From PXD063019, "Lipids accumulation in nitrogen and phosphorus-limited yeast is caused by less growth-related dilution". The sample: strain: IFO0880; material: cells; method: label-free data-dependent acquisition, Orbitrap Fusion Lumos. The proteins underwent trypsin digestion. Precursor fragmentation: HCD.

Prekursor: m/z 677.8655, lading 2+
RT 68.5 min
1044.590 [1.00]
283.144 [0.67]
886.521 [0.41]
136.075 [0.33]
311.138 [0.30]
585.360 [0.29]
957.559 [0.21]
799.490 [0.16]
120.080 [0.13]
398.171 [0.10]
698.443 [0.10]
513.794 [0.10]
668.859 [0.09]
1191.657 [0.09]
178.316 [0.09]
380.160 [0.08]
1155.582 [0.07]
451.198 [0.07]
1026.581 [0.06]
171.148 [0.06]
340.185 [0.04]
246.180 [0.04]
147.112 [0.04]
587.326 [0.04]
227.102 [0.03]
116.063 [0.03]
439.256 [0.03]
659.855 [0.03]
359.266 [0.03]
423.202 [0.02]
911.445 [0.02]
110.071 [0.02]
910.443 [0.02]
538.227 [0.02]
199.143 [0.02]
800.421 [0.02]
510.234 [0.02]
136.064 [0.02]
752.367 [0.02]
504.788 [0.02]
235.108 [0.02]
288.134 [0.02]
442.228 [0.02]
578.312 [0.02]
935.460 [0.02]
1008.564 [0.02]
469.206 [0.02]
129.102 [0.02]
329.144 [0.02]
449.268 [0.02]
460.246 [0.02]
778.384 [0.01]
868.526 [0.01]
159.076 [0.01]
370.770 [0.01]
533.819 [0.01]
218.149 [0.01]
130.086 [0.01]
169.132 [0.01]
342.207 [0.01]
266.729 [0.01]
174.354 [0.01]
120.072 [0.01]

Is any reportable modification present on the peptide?
None to report.

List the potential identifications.
YFSASTLPEIVK
Probability: 99%
Could also be: none

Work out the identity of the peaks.
mz,ion
1044.590,y10+
283.144,a2+
886.521,y8+
136.075,imm Y
311.138,b2+
585.360,y5+
957.559,y9+
799.490,y7+
120.080,imm F
398.171,b3+
698.443,y6+
513.794,y10-H2O++
668.859,precursor-H2O++
1191.657,y11+
380.160,b3-H2O+
451.198,b4-H2O+
1026.581,y10-H2O+
340.185,internal LPE
246.180,y2+
147.112,y1+
587.326,y11-H2O++
227.102,internal PE
439.256,internal PEIV
359.266,y3+
538.227,b5-H2O+
235.108,internal FS
469.206,b4+
129.102,y1-H2O+
159.076,internal SA
130.086,y1-NH3+

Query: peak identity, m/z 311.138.
For m/z 311.138, the assignment is b2+: the first 2 residues (YF), charge 1+.

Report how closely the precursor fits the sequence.
The calculated value is m/z 677.8663, and the resulting error is -1.2 ppm.

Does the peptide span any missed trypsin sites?
No missed sites.

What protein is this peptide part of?
RHTO0S06e07360g1_1 (RHTO0S_06e07360g, A0A061B4C4, Rhodotorula toruloides), residues 837 to 848 (not unique: other genes encoding it, 2).